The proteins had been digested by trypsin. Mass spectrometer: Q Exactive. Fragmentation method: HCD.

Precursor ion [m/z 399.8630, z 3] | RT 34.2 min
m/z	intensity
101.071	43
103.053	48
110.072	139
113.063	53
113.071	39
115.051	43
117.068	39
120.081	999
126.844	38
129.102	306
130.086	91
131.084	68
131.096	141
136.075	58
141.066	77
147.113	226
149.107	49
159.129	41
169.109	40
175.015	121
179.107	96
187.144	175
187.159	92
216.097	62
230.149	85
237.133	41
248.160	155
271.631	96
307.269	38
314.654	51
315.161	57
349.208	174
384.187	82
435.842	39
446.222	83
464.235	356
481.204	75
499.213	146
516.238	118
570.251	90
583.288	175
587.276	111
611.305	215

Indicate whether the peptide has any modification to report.
No reportable modification.

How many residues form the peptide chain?
A total of 11 residues.

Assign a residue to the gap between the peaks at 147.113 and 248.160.
The gap is 101.047, which matches threonine (T), residue mass 101.048.

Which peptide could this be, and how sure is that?
- KDASNAFDTTK (0.99)

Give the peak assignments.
[(120.081, "immonium F"), (129.102, "y1-H2O"), (130.086, "y1-NH3"), (147.113, "y1"), (230.149, "y2-H2O"), (248.160, "y2"), (315.161, "b3"), (349.208, "y3"), (384.187, "b4-H2O"), (446.222, "y4-H2O"), (464.235, "y4"), (499.213, "b5-NH3"), (516.238, "b5"), (570.251, "b6-NH3"), (587.276, "b6"), (611.305, "y5")]

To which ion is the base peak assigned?
That's immonium F at m/z 120.081, in other words the immonium ion of phenylalanine.

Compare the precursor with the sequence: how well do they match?
The calculated m/z comes out at 399.8631, for an error of -0.1 ppm.

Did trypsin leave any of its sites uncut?
1, located after K1.